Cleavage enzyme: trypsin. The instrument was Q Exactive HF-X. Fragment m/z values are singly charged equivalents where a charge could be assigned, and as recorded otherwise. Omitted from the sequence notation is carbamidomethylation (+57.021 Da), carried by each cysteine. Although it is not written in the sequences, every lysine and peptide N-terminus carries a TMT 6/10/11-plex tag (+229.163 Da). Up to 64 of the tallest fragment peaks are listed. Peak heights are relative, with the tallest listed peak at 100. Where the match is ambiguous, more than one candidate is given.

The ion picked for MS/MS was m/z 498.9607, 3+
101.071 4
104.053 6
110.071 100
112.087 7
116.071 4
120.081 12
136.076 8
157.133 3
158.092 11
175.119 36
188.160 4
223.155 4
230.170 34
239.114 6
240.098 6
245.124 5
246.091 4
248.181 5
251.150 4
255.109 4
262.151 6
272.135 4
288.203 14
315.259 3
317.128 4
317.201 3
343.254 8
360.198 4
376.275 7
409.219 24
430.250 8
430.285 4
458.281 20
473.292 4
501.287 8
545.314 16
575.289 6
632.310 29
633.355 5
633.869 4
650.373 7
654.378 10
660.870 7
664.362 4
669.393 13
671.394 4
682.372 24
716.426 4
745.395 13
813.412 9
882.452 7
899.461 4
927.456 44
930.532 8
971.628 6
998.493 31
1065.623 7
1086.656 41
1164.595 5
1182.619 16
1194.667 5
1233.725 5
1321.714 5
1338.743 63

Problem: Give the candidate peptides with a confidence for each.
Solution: AEALKDFSR (secure, 99%)

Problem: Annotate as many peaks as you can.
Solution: {"175.12": "y1 +R", "262.15": "y2 +S", "409.22": "y3 +F", "1065.62": "y7", "1194.67": "y8 +E", "430.25": "b2 +AE", "501.29": "b3 +A", "971.63": "b5 +LK", "1086.66": "b6 +D", "1233.73": "b7 +F", "158.09": "y1-NH3", "245.12": "y2-NH3", "473.29": "a3", "112.09": "Imm-R-NH3", "120.08": "Imm-F", "230.17": "whole tag"}